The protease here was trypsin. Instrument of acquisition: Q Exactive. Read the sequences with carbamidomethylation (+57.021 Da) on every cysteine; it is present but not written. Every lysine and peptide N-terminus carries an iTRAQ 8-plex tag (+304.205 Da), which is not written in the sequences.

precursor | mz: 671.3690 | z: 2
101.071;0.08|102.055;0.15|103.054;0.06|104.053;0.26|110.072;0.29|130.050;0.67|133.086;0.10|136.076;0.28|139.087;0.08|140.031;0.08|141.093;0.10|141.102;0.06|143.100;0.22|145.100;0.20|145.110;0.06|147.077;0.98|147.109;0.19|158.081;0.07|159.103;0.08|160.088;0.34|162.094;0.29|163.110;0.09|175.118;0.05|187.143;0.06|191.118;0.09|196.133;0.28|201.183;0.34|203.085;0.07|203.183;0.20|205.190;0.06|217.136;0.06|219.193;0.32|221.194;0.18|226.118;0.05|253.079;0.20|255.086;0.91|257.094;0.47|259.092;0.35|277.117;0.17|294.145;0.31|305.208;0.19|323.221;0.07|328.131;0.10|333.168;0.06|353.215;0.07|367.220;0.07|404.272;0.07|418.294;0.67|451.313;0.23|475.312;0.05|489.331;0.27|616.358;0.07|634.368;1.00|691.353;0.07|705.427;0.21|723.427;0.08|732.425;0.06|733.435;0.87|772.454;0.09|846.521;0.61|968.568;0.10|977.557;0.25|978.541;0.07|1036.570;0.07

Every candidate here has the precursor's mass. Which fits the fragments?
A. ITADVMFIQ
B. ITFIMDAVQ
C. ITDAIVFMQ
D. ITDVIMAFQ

Best fit: D
Compare the matched b and y ions: 2 for A, 2 for B, 3 for C and 7 for D.

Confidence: secure, 99%
What each peak is: 101.071 [imm. Q], 104.053 [imm. M], 130.050 [y1-NH3], 147.077 [y1], 203.085 [int MA], 277.117 [y2-NH3], 294.145 [y2], 418.294 [b1], 616.358 [b3-H2O], 634.368 [b3], 691.353 [y6-NH3], 733.435 [b4], 846.521 [b5], 977.557 [b6]